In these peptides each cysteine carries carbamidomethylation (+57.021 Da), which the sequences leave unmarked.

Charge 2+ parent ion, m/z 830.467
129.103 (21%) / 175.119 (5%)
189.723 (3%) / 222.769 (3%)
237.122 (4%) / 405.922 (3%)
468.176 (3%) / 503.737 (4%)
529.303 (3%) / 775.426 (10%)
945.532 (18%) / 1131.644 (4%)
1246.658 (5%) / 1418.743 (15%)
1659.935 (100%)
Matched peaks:
* 175.119 = y1 +R
* 775.426 = y7
* 945.532 = y9 +GL
* 1131.644 = y11 +SV
* 1246.658 = y12 +D
* 1418.743 = y14 +TA
* 529.303 = b5
Assignment: KITADSVGLGLTSELR, 90%
Molecular formula: C71H126N20O25 | Share of listed intensity explained: 30% | Measured neutral mass: 1658.919 Da | Order taken from the database: K1-I2, T3-A4, S6-V7, G8-L9, G10-L15

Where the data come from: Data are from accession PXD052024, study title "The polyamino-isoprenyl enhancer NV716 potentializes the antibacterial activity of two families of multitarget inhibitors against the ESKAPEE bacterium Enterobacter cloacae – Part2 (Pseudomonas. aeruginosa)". The origin of the sample is Pseudomonas aeruginosa BWHPSA046. Lysate (1 mg/mL) incubated with CyC32yne 200 µM or DMSO overnight; click reaction with desthiobiotin-PEG3-azide; acetone precipitation; streptavidin enrichment; in-gel trypsin digestion; nanoLC-MS/MS on Q Exactive Plus (HCD). Sample conditions: strain: PAO1; material: total cell lysate; extract: streptavidin enrichment of desthiobiotin-clicked proteins. Digestion of the proteins employed trypsin. Instrument used: Q Exactive Plus. Note that fragments of known charge are reported as if singly charged.